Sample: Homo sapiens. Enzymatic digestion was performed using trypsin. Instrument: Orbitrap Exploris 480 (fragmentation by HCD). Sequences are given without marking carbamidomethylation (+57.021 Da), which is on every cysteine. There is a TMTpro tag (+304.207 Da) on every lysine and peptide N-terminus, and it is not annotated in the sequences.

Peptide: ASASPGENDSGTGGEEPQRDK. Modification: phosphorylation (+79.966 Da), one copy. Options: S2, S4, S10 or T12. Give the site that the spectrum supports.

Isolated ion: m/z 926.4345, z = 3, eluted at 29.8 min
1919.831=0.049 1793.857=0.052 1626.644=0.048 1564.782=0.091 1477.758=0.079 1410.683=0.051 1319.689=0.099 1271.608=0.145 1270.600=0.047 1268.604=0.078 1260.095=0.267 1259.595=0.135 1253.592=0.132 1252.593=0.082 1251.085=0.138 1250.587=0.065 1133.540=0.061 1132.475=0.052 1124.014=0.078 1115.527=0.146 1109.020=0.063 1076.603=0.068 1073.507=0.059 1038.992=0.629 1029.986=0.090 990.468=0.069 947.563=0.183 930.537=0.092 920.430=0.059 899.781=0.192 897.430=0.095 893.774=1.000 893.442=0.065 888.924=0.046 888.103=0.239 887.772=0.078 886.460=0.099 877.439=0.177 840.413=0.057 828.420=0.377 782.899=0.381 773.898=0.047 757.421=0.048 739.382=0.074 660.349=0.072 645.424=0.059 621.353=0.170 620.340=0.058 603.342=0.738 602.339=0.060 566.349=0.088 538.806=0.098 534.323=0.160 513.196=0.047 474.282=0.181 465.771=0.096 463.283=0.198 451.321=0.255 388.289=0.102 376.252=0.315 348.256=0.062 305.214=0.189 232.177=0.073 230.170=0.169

The peptide is ASAS(+79.97)PGENDSGTGGEEPQRDK, with the modification on S4. b2 at 463.283 and b3 at 534.323 can be explained by S4 but not by S2. Evidence: y12^2 at 782.899, y14^2 at 897.430 and y17^2 at 1038.992. Fits S4. Does not fit S10. Judged by y12^2 at 782.899, y14^2 at 897.430 and y17^2 at 1038.992, the fit is to S4 and not to T12.

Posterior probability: 99%
Assigned peaks:
ion	m/z
intact tag	305.21
a1	348.26
b1	376.25
y1	451.32
b2	463.28
y5-NH3^2	465.77
y5^2	474.28
int(PGEND)	513.20
b3	534.32
y6^2	538.81
y2	566.35
b4-H3PO4	603.34
y9^2	660.35
y11^2	739.38
b6-H3PO4	757.42
y12-H2O^2	773.90
y12^2	782.90
y13^2	840.41
b7-H3PO4	886.46
y14-NH3^2	888.92
parent-H3PO4^3	893.77
y14^2	897.43
parent-H2O^3	920.43
y5-NH3	930.54
y5	947.56
y16^2	990.47
y17-H2O^2	1029.99
y17^2	1038.99
y18-H3PO4^2	1073.51
y6	1076.60
y19-H3PO4^2	1109.02
b9-H3PO4	1115.53
b11-H3PO4	1259.60
y9	1319.69
y11	1477.76
y12	1564.78
y14	1793.86